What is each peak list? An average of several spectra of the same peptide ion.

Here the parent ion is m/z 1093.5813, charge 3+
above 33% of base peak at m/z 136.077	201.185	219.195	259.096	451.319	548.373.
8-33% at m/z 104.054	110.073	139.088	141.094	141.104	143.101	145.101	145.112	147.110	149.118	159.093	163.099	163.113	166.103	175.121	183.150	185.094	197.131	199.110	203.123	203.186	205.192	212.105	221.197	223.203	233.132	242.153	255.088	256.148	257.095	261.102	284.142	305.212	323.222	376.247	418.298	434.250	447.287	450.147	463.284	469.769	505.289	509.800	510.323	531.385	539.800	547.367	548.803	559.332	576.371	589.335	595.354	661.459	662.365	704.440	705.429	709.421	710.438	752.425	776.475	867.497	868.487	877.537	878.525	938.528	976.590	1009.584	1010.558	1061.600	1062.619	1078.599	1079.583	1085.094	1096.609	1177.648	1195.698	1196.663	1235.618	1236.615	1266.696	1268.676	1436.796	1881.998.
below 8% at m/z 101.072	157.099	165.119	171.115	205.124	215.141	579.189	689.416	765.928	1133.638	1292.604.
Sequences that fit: {"[iTRAQ8plex]-SALQYAASVAGLMITTEC[Carbamidomethyl]MVTDLPK[iTRAQ8plex]": "99%"}
Modified residues: an iTRAQ 8-plex tag on the N-terminus, carbamidomethylation on C18 and an iTRAQ 8-plex tag on K25; Calculated mass: 3277.7222 Da; Residues whose order the peaks leave open: S1-A2, G11-L12, M13-M19
Matched peaks: 101.072 (imm(Q)), 104.054 (imm(M)), 136.077 (imm(Y)), 242.153 (int. AGL), 305.212 (whole tag), 451.319 (y1), 463.284 (b2), 548.373 (y2), 576.371 (b3), 661.459 (y3), 704.440 (b4), 776.475 (y4), 867.497 (b5), 868.487 (b5 isotope), 877.537 (y5), 878.525 (y5 isotope), 938.528 (b6), 976.590 (y6), 1009.584 (b7), 1078.599 (b8-H2O), 1079.583 (b8-NH3), 1096.609 (b8), 1177.648 (b9-H2O), 1195.698 (b9), 1266.696 (b10), 1436.796 (b12)

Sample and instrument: The sample analysed here came from Escherichia coli. The fragmentation method was HCD.